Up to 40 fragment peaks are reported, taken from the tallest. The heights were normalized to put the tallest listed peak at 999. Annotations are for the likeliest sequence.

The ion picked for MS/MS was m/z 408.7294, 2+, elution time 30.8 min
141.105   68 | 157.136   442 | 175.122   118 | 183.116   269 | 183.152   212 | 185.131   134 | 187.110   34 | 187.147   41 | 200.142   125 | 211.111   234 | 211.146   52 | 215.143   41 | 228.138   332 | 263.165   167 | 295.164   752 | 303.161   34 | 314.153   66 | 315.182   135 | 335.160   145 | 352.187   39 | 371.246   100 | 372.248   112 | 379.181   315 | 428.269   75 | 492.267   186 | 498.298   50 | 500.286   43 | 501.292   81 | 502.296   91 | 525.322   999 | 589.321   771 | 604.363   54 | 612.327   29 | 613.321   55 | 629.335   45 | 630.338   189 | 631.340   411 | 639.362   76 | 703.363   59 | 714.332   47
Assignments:
* 175.12 = y1
* 379.18 = y3
* 492.27 = y4
* 589.32 = y5
* 295.16 = y5++
* 703.36 = y6
* 352.19 = y6++
* 228.14 = b2
* 315.18 = y3-CH4SO
* 428.27 = y4-CH4SO
* 525.32 = y5-CH4SO
* 263.17 = y5-CH4SO++
* 639.36 = y6-CH4SO
* 211.11 = b2-NH3
* 200.14 = a2
* 183.15 = internal PI-CO
* 211.15 = internal PI
Top candidate: INPIGM[Oxidation]R
ID confidence: high
Other contenders: none in contention
Molecular formula: C34H61N11O10S; Calculated monoisotopic mass: 815.4324 Da; Mass error: +14.5 ppm; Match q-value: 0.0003; Organism: Brochothrix thermosphacta; Measured neutral mass: 815.444 Da

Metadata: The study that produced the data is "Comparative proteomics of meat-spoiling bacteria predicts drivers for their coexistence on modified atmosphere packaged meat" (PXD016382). Digest: trypsin. Spectra from Q Exactive HF-X, fragmentation method HCD.